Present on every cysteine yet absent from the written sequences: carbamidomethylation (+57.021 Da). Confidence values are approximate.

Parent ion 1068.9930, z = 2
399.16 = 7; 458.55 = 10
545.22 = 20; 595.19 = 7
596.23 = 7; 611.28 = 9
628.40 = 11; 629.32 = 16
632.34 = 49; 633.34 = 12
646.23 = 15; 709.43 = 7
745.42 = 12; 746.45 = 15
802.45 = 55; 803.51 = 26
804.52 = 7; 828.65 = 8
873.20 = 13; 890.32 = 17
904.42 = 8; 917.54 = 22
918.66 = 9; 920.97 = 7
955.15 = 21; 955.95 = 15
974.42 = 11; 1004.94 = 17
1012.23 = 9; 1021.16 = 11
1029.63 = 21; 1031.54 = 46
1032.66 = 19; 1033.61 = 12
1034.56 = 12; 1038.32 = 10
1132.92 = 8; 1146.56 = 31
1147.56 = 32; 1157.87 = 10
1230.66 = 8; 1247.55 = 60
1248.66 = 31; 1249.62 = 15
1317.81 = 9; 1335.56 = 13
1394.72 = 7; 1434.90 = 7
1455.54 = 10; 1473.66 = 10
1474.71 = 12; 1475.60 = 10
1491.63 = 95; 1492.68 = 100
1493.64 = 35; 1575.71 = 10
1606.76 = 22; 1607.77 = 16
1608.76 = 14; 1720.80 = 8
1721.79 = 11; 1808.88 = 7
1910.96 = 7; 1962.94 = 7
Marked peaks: {"1492.68": "y14+i", "1491.63": "y14", "1247.55": "y12", "802.45": "y8", "632.34": "y6", "1031.54": "y10", "1146.56": "y11", "1248.66": "y12+i", "803.51": "y8+i", "917.54": "y9", "1606.76": "y15", "955.15": "y18^2", "545.22": "y5", "1032.66": "y10+i", "890.32": "b8", "1607.77": "y15+i", "629.32": "b6-NH3", "746.45": "y14^2", "646.23": "b6", "873.20": "b8-NH3", "1335.56": "b12", "745.42": "y7", "1474.71": "y14-NH3", "633.34": "y6+i", "974.42": "b9-NH3", "1721.79": "y16+i", "1475.60": "y14-NH3+i", "1473.66": "y14-H2O", "918.66": "y9+i", "1012.23": "y19^2", "1720.80": "y16", "904.42": "y17^2", "1230.66": "y12-NH3", "399.16": "b4-H2O", "1394.72": "y13", "1962.94": "b19"}
Possible identities:
  NNTSNDPFTDNDGLSSLVAR - 99%
Modified residues: none
Chemical formula: C87H137N27O36
Calculated mass: 2135.9720 Da
Precursor error: -0.2 ppm
Share of listed intensity explained: 71%
Protein's organism: Trypanosoma cruzi
Observed mass: 2135.971 Da

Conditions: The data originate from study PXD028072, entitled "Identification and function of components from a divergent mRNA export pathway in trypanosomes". The sample originates from Trypanosoma cruzi Dm28c. Experimental condition: strain: Dm28c; genotype: wild type. Protease: trypsin. Instrument: LTQ Orbitrap XL ETD. The fragment scans are low resolution (about ±0.5 m/z).